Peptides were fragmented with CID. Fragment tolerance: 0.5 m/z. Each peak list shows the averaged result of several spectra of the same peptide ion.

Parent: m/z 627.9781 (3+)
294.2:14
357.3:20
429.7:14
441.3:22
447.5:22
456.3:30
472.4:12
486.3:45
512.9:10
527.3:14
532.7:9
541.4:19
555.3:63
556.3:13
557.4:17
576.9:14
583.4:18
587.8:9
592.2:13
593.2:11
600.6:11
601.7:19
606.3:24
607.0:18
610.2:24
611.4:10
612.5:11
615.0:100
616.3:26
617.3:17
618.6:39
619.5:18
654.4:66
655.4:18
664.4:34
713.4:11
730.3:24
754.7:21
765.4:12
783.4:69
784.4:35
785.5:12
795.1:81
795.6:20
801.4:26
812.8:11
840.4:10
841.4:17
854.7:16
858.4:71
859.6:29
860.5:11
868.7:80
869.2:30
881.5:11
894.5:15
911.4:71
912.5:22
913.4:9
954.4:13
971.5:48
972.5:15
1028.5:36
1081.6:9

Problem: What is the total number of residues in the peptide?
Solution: The peptide is 16 residues long.

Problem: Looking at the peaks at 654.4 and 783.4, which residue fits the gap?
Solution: For a gap of 129.0, the match is glutamate (E), with residue mass 129.0.

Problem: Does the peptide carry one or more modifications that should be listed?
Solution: Yes. The peptide carries the following: oxidation on M3 and oxidation on M14.

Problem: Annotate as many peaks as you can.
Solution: 294.2 is y2 +FK, 441.3 is y3 +M(ox), 555.3 is y4 +N, 654.4 is y5 +V, 783.4 is y6 +E, 911.4 is y7 +Q, 456.3 is y7++, 512.9 is y8++ +I, 576.9 is y10++ +AG, 754.7 is y13++ +QNL, 730.3 is b6, 801.4 is b7 +A, 858.4 is b8 +G, 429.7 is b8++, 971.5 is b9 +I, 486.3 is b9++, 615.0 is b11++ +QE, 664.4 is b12++ +V, 795.1 is b14++ +NM(ox), 868.7 is b15++ +F, 765.4 is y6-H2O, 840.4 is b8-H2O, 541.4 is y9++ or b10-H2O++, 1081.6 is y9 or b10-H2O, 556.3 is y4 isotope, 655.4 is y5 isotope, 784.4 is y6 isotope, 859.6 is b8 isotope, 912.5 is y7 isotope, 972.5 is b9 isotope

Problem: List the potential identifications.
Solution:
  LNM(ox)QNLAGIQEVNM(ox)FK: almost certain, 99%

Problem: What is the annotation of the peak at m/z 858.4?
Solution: The peak at m/z 858.4 is b8: the first 8 residues (LNMQNLAG), charge 1+.

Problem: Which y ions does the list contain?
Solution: y2, y3, y4, y5, y6, y7, y8, y10 and y13.